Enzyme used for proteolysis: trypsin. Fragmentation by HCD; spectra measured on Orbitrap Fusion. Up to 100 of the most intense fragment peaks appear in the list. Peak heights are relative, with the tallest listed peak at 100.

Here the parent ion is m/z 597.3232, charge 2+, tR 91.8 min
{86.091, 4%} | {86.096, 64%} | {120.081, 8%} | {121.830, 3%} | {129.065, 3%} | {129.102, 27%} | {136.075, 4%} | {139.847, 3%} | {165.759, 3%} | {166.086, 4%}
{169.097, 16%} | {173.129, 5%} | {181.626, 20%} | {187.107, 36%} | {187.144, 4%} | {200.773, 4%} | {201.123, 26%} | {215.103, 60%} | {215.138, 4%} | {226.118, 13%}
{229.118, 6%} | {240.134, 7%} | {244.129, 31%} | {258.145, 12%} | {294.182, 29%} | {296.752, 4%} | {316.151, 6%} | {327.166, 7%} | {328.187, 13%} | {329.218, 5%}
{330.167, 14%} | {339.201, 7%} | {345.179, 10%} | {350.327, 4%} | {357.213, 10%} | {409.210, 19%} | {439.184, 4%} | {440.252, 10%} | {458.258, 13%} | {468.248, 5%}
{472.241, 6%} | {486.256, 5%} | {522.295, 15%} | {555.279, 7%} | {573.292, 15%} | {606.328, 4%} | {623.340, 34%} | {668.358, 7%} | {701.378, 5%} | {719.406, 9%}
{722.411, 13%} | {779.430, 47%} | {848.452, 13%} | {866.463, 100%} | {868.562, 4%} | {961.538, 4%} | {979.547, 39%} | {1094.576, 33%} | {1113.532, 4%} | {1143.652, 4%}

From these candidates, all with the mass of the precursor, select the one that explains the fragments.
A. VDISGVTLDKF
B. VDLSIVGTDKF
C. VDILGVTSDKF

A, VDISGVTLDKF. Matching b and y ions: 13 for A, 9 for B and 8 for C.

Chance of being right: 0.99
Peak labels: 166.086 y1+ +F, 294.182 y2+ +K, 409.210 y3+ +D, 522.295 y4+ +L, 623.340 y5+ +T, 722.411 y6+ +V, 779.430 y7+ +G, 866.463 y8+ +S, 979.547 y9+ +I, 1094.576 y10+ +D, 215.103 b2+ +VD, 328.187 b3+ +I, 472.241 b5+ +SG, 848.452 y8-H2O+, 961.538 y9-H2O+, 187.107 a2+, 173.129 int IS-CO, 187.144 int TL-CO, 201.123 int IS, 215.138 int TL, 229.118 int DI, 240.134 int ISG-H2O, 244.129 int DK, 258.145 int ISG, 316.151 int DIS, 330.167 int TLD, 345.179 int SGVT, 357.213 int LDK, 86.096 immonium L/I, 120.081 immonium F